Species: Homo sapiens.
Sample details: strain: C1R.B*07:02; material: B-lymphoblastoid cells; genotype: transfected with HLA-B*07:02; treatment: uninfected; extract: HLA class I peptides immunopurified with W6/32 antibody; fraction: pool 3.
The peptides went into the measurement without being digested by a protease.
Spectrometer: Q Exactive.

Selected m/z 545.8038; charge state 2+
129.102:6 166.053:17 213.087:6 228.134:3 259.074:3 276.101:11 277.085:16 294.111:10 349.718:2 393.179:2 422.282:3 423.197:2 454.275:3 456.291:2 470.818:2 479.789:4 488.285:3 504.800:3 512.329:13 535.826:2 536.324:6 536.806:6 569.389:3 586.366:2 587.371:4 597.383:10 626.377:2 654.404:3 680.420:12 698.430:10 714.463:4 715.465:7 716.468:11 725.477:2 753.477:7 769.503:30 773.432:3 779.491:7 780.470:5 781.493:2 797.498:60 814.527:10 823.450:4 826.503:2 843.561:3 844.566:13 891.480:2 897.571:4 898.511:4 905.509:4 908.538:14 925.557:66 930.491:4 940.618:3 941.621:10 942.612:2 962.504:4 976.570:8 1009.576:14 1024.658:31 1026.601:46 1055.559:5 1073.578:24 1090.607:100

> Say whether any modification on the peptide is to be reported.
Yes, it carries oxidation on M9.

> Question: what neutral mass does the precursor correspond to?
That works out to 1089.593 Da: (m/z − 1.00728) × 2.

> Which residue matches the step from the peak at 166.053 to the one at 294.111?
A gap of 128.058 fits glutamine (Q), residue mass 128.059.

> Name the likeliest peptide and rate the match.
KARQLTVQM[Oxidation]
Estimated probability: 0.99
Alternative assignments: nothing close

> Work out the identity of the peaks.
166.053 [y1], 294.111 [y2], 393.179 [y3], 962.504 [y8], 597.383 [b5], 698.430 [b6], 349.718 [b6(2+)], 797.498 [b7], 925.557 [b8], 276.101 [y2-H2O], 277.085 [y2-NH3], 898.511 [y8-CH4SO], 680.420 [b6-H2O], 779.491 [b7-H2O], 780.470 [b7-NH3], 908.538 [b8-NH3], 454.275 [b8-H2O(2+)], 569.389 [a5], 769.503 [a7], 1090.607 [prec]

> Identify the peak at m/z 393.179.
Assignment for m/z 393.179: y3, i.e. the last 3 residues (VQM), charge 1+.

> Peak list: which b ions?
b5, b6, b7 and b8.

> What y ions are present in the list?
y1, y2, y3 and y8.